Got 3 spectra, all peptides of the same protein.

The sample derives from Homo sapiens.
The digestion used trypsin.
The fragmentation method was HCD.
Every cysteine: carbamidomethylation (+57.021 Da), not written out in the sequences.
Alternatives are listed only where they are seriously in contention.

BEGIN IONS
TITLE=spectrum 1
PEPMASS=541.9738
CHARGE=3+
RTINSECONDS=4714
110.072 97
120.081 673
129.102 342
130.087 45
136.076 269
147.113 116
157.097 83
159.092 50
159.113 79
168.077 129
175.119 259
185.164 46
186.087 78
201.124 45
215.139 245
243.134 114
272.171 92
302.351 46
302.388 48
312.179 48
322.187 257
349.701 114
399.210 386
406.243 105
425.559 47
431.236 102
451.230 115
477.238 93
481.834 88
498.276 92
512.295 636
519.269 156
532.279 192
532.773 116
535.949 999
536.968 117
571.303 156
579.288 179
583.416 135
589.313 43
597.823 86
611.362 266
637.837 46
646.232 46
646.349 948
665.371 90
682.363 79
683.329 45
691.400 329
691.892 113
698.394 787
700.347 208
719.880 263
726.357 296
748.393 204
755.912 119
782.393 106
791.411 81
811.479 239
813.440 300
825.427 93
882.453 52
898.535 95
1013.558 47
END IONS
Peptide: IEKEAEILSVLSHR
Probability: 0.99
Marked peaks: 110.072 = immonium H; 175.119 = y(1); 215.139 = a(2); 243.134 = b(2); 312.179 = y(2); 349.701 = y(6)^2; 399.210 = y(3); 406.243 = y(7)^2; 498.276 = b(9)-H2O^2; 512.295 = y(4); 571.303 = b(5); 611.362 = y(5); 683.329 = b(6)-NH3; 691.400 = y(12)^2; 698.394 = y(6); 700.347 = b(6); 755.912 = y(13)^2; 811.479 = y(7); 813.440 = b(7); 1013.558 = b(9)

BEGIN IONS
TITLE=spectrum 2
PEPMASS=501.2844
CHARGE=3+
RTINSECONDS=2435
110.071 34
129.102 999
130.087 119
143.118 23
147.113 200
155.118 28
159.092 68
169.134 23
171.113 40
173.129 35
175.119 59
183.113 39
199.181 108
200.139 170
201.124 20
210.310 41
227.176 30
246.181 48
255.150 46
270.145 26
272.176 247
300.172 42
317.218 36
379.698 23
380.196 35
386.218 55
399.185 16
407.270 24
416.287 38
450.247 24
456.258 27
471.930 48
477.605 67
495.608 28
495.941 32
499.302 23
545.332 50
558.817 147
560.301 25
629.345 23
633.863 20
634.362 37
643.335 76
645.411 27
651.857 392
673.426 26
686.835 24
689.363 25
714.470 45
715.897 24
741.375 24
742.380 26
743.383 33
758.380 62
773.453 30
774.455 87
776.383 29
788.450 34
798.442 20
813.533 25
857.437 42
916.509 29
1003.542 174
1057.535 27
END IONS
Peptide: AKWISQDKEVAVK
Probability: 0.99
Marked peaks: 129.102 = y(1)-H2O; 130.087 = y(1)-NH3; 147.113 = y(1); 159.092 = immonium W; 183.113 = b(2)-NH3; 200.139 = b(2); 246.181 = y(2); 317.218 = y(3); 386.218 = b(3); 416.287 = y(4); 450.247 = y(8)-NH3^2; 477.605 = y(12)^3; 495.608 = prec-NH3^3; 495.941 = prec-NH3^3 isotope; 499.302 = b(4); 545.332 = y(5); 558.817 = y(10)^2; 651.857 = y(11)^2; 673.426 = y(6); 788.450 = y(7); 916.509 = y(8); 1003.542 = y(9)

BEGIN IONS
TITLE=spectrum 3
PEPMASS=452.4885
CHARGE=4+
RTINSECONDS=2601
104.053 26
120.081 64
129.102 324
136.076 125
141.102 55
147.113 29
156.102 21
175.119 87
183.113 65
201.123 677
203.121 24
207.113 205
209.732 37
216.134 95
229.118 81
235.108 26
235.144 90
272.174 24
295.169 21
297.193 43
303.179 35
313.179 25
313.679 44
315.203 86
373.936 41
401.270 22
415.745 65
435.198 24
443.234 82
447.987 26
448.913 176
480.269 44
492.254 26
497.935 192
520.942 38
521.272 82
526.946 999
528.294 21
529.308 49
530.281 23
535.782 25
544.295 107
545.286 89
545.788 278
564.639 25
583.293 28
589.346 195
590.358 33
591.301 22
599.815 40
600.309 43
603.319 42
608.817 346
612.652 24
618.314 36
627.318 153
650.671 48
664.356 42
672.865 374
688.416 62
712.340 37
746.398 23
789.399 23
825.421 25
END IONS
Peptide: DLSFKEQELKERER
Probability: 0.99
Marked peaks: 120.081 = immonium F; 175.119 = y(1); 201.123 = a(2); 207.113 = int SF-CO; 229.118 = b(2); 235.108 = int SF; 415.745 = y(6)^2; 443.234 = y(3)-NH3; 447.987 = prec-H2O^4; 448.913 = y(10)^3; 480.269 = y(7)^2; 497.935 = y(11)^3; 526.946 = y(12)^3; 535.782 = y(8)-NH3^2; 544.295 = y(8)^2; 564.639 = y(13)^3; 599.815 = y(9)-H2O^2; 600.309 = y(9)-NH3^2; 608.817 = y(9)^2; 664.356 = y(10)-NH3^2; 672.865 = y(10)^2; 746.398 = y(11)^2

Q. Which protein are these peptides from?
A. Mitogen-activated protein kinase kinase kinase 20 (MAP3K20, Q9NYL2).

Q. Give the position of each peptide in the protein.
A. AKWISQDKEVAVK (33-45), IEKEAEILSVLSHR (50-63), DLSFKEQELKERER (300-313).

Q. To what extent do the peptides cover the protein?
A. Sequence coverage: 41/800 residues, 5%.